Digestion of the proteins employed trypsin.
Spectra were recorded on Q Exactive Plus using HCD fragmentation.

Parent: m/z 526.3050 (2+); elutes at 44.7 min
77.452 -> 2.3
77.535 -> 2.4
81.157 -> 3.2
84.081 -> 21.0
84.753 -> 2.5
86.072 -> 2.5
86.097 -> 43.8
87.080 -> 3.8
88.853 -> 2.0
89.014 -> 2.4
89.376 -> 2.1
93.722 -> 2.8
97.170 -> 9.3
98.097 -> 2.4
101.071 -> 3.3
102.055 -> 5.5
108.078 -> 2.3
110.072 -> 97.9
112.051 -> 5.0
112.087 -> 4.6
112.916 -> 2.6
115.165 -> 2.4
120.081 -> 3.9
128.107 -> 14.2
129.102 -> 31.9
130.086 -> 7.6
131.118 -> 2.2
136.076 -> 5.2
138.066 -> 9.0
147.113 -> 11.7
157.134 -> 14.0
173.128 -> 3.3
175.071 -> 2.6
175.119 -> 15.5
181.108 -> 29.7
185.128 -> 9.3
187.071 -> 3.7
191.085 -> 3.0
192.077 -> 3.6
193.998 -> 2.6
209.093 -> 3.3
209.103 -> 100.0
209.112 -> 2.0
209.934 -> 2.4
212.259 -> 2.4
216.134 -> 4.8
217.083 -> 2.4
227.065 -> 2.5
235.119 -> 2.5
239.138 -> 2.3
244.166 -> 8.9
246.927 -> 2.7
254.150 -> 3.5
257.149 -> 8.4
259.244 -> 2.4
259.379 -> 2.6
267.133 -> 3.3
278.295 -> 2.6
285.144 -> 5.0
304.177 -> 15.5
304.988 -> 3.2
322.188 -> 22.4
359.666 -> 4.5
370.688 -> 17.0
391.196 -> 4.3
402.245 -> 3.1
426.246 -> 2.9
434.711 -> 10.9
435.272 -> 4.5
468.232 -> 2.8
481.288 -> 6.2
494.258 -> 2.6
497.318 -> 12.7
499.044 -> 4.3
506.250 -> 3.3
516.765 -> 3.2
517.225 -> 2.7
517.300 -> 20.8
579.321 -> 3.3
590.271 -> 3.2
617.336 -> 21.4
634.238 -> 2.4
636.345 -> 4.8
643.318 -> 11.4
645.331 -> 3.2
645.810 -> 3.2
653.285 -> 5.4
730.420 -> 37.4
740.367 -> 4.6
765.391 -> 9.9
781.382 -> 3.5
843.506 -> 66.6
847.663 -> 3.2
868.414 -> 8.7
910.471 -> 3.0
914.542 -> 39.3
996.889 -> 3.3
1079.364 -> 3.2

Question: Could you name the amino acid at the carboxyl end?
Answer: That is arginine (R).

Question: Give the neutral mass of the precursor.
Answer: A neutral mass of 1050.595 Da follows from (m/z − 1.00728) × 2.

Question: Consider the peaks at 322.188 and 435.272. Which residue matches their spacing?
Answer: The gap comes to 113.084. The residue that fits is leucine or isoleucine (L/I), residue mass 113.084.

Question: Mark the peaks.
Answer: y1 +R 175.119 | y3 +VQ 402.245 | y5 +TN 617.336 | y6 +I 730.420 | y7 +I 843.506 | y8 +A 914.542 | b2 +HA 209.103 | b3 +I 322.188 | b4 +I 435.272 | b3-H2O 304.177 | a2 181.108 | prec-H2O(2+) 517.300 | int(AI-CO) 157.134 | int(AI) 185.128 | imm(L/I) 86.097 | imm(Q) 101.071 | imm(H) 110.072 | imm(R-NH3) 112.087

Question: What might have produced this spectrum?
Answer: HAIITNVQR, probability 0.99

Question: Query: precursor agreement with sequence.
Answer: Computed m/z 526.3040, giving +1.9 ppm error.

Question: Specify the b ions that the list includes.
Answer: b2, b3 and b4.

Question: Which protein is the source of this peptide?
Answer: 1-phosphatidylinositol 4,5-bisphosphate phosphodiesterase gamma (sl, Q9VXH3), residues 848 to 856.

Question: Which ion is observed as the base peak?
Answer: Ion b2 is the peak at m/z 209.103: the first 2 residues (HA), charge 1+.